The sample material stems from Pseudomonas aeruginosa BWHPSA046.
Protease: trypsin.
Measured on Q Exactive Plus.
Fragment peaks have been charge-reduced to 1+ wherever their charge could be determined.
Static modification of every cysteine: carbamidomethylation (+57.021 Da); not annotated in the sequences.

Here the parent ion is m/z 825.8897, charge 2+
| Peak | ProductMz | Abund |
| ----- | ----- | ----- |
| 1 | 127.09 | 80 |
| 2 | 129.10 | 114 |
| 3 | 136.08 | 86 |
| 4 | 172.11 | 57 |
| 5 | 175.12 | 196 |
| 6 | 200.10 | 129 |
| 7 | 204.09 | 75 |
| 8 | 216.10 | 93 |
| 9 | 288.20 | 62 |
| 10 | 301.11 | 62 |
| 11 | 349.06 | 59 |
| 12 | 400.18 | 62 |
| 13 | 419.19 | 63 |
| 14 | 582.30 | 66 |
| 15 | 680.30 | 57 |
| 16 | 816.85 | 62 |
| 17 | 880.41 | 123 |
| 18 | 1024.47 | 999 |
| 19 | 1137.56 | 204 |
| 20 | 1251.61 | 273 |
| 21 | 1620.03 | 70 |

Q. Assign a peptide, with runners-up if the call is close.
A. VGDQNLGSSLNFEDR
Confidence in the match: confident

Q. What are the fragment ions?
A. 1024.47 y9 | 1251.61 y11 | 1137.56 y10 | 175.12 y1 | 880.41 y7 | 129.10 a2 | 419.19 y3 | 301.11 internal GDQ | 400.18 b4 | 680.30 y5

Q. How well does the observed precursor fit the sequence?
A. From the calculated m/z, 825.8895, an error of +0.2 ppm follows.

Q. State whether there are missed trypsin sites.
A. The peptide contains none.

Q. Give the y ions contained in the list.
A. y1, y3, y5, y7, y9, y10 and y11.